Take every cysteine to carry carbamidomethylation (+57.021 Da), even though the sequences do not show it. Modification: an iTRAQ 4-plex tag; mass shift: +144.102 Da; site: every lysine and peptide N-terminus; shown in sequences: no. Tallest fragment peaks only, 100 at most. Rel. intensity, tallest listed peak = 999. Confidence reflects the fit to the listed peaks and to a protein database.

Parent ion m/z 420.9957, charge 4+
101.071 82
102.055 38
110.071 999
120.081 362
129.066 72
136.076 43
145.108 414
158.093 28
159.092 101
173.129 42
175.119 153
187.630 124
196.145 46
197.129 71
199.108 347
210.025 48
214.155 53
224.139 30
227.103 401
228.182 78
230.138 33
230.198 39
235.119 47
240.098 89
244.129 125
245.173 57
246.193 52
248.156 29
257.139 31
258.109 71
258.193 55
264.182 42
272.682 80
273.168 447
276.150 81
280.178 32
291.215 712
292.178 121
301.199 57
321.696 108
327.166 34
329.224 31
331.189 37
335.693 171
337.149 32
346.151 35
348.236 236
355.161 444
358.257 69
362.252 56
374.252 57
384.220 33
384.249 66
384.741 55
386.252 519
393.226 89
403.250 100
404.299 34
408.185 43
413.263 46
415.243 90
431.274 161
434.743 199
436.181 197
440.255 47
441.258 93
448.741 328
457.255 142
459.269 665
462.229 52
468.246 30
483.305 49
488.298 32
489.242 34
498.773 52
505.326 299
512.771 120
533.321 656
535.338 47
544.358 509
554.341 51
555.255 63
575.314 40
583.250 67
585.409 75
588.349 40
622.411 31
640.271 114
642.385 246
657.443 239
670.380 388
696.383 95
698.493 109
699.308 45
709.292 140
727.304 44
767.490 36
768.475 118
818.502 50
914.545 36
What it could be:
1) QLFHPEQLIT[-18.0106]GK: high, 90%
Mods: dehydration on T10
Chemical formula: C73[13C]6H125N19[15N]2O19
Precursor mass error: -3.9 ppm
Intensity explained: 66%
Backbone bonds with an ion: 11 of 11
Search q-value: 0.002
Neutral mass: 1679.954 Da
Order not fixed by the main ion series: none
Fragment matches: 291.215 y1, 348.236 y2, 431.274 y3, 544.358 y4, 272.682 y4(2+), 657.443 y5, 329.224 y5(2+), 914.545 y7, 273.168 b1, 386.252 b2, 533.321 b3, 670.380 b4, 335.693 b4(2+), 384.220 b5(2+), 448.741 b6(2+), 512.771 b7(2+), 413.263 y3-H2O, 767.490 y6-H2O, 768.475 y6-NH3, 384.249 y6-H2O(2+), 384.741 y6-NH3(2+), 245.173 a1, 358.257 a2, 505.326 a3, 642.385 a4, 197.129 int. IT[-18.0106], 199.108 int. PE-CO, 227.103 int. PE, 235.119 int. HP, 240.098 int. EQ-H2O, 258.109 int. EQ, 337.149 int. PEQ-H2O, 355.161 int. PEQ, 468.246 int. PEQL, 101.071 imm Q, 102.055 imm E, 110.071 imm H, 120.081 imm F, 145.108 cleaved tag

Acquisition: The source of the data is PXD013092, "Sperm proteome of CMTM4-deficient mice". The sample is from Mus musculus. Experimental condition: material: sperm; itraq mix: Cmtm4 knockout and wild type. The protease used was trypsin. Note that the instrument was Q Exactive.